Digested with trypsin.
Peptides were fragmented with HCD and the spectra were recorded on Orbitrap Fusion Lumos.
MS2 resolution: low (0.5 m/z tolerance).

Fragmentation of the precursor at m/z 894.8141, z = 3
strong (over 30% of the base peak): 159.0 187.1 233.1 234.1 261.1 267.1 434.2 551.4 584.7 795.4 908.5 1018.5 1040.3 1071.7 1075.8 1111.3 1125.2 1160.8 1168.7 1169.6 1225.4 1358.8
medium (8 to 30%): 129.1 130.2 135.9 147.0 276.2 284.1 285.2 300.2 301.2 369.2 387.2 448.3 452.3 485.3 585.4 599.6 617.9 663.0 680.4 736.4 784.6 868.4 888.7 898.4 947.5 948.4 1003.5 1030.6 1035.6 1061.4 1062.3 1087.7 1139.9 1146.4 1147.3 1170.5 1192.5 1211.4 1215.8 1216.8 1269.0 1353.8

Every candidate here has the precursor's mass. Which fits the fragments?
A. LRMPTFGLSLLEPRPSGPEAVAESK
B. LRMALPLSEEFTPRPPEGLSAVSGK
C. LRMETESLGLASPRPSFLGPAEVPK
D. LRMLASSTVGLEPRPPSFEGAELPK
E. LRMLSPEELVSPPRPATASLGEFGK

Option A, LRMPTFGLSLLEPRPSGPEAVAESK. Matches (b and y ions) = 19 for A, 8 for B, 4 for C, 4 for D and 7 for E.

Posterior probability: 0.99
Peaks accounted for:
- y1+, 147.0
- y2+, 234.1
- y4+, 434.2
- y5++, 267.1
- y11+, 1071.7
- y13++, 663.0
- y14+++, 485.3
- b5++, 300.2
- b9+, 1003.5
- b12+, 1358.8
- b12++, 680.4
- b16+++, 599.6
- b19++, 1040.3
- b20++, 1075.8
- b21++, 1125.2
- b22++, 1160.8
- b23++, 1225.4
- b24++, 1269.0
- y1-H2O+, 129.1
- b16++ or b8-H2O+, 898.4
- prec-H2O+++, 888.7